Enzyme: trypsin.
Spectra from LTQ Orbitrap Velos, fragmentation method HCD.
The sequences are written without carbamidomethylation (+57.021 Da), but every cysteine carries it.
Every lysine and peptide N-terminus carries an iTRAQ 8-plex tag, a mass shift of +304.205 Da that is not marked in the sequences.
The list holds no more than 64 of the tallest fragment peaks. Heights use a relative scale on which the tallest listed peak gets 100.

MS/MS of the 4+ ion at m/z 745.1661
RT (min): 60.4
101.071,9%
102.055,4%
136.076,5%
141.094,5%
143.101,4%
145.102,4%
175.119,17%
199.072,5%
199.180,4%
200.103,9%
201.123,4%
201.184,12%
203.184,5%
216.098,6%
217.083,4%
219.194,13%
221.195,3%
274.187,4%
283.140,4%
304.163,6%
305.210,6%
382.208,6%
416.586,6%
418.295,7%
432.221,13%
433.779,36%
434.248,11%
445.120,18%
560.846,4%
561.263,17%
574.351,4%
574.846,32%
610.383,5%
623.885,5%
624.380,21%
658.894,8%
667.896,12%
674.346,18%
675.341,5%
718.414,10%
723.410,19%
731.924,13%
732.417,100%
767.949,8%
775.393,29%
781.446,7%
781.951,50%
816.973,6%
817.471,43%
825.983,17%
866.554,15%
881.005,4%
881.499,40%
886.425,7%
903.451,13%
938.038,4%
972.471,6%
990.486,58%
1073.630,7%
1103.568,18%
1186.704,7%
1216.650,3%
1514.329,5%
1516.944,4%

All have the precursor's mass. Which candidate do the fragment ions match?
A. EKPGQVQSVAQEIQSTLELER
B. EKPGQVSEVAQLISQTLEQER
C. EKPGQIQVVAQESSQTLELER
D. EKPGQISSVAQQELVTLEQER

The answer is B, EKPGQVSEVAQLISQTLEQER.

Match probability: 99%
Fragment ions: 101.071 [Imm-Q], 102.055 [Imm-E], 175.119 [y1], 199.072 [SE-H2O internal], 200.103 [AQ internal], 201.123 [IS internal], 216.098 [SQ internal], 217.083 [SE internal], 283.140 [PGQ internal], 304.163 [y2], 305.210 [cleaved tag], 382.208 [PGQV internal], 432.221 [y3], 433.779 [b2++], 561.263 [y4], 574.846 [b5++], 624.380 [b6++], 658.894 [b7-H2O++], 667.896 [b7++], 674.346 [y5], 675.341 [y5 13C], 723.410 [b8-H2O++], 732.417 [b8++], 775.393 [y6], 781.951 [b9++], 817.471 [b10++], 866.554 [b2], 881.499 [b11++], 886.425 [y7-NH3], 903.451 [y7], 938.038 [b12++], 972.471 [y8-H2O], 990.486 [y8], 1103.568 [y9], 1216.650 [y10]